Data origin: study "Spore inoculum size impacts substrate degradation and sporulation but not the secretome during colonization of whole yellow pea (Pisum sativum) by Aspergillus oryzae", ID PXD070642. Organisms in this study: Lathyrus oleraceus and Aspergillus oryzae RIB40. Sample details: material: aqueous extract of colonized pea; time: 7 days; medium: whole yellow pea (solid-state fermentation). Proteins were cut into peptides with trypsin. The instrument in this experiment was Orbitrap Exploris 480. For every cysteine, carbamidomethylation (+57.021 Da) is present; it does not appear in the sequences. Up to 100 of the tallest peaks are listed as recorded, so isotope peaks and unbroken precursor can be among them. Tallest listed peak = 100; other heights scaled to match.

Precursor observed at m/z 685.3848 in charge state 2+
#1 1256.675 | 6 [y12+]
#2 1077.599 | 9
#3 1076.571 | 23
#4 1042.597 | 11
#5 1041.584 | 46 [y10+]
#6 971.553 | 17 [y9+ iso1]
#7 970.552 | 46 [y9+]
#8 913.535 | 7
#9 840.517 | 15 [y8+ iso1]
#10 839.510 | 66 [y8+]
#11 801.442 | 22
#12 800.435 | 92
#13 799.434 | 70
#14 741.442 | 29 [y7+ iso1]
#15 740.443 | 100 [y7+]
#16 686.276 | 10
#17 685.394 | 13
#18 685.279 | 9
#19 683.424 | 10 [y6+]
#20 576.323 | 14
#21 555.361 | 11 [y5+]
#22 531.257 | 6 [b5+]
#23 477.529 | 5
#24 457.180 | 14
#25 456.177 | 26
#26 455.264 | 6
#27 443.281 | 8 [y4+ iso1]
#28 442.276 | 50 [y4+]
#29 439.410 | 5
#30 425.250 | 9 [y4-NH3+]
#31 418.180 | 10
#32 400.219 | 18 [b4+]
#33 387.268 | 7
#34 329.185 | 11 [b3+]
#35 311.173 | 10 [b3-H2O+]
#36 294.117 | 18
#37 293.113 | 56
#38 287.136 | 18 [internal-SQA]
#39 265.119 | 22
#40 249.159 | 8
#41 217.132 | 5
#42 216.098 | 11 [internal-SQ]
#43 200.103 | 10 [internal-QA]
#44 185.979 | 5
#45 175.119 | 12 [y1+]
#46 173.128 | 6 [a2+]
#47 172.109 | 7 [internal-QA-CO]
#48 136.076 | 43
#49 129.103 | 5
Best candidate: ISQAMVGQIPGLR
Posterior probability: 0.99
Runners-up: none found
Modifications: none
Calculated mass: 1368.7548 Da
Mass error: +0.2 ppm
Species: Aspergillus oryzae
Residues whose order the peaks leave open: S2-Q3, P10-L12